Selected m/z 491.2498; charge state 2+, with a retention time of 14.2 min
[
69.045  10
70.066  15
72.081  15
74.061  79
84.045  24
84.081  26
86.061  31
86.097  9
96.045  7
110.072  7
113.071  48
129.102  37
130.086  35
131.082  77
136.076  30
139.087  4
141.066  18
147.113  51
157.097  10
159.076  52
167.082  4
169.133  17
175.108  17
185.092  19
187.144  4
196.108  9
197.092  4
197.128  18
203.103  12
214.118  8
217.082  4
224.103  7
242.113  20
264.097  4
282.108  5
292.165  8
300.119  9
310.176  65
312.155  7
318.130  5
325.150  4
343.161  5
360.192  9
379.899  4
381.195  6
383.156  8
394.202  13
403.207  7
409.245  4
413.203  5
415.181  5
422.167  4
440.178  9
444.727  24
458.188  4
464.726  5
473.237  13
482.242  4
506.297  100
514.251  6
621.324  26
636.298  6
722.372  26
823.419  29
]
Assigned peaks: y1 +K (147.11), y2 +Y (310.18), y3 +V (409.25), y4 +P (506.30), y5 +D (621.32), y6 +T (722.37), y7 +T (823.42), b2 +GT (159.08), y1-18 (129.10), y1-17 (130.09), y2-18 (292.17), y7-18^2 (403.21), b2-18 (141.07), b3-18 (242.11), b4-18 (343.16), b5-18 (458.19), a2 (131.08), p-18^2 (482.24), internal PV-28 (169.13), internal TT-28 (175.11), internal TT-18 (185.09), internal PV (197.13), internal TT (203.10), internal TD (217.08), internal TTD-18 (300.12), internal DPV (312.16), internal TTD (318.13), internal PVY (360.19), internal TDPV (413.20), internal TTDP (415.18), imm. P (70.07), imm. V (72.08), imm. T (74.06), imm. K-17 (84.08), imm. Y (136.08)
Candidates:
1. GTTTDPVYK, probability 0.99
Theoretical neutral mass: 980.4815 Da
Precursor mass error: +3.6 ppm
Matched intensity: 74%
Backbone bonds with an ion: 7 of 8
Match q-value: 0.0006
Observed mass: 980.485 Da
Order taken from the database: G1-T2

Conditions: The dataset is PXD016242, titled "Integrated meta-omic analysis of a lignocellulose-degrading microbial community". Sample details: organism: SEM1b microbial consortium (Ruminiclostridium thermocellum, Coprothermobacter proteolyticus, Methanothermobacter thermautotrophicus and others); material: cells from culture; medium: spruce cellulose medium; time: 23 h. The proteins underwent trypsin digestion. Fragment spectra were generated by HCD and measured on Q Exactive.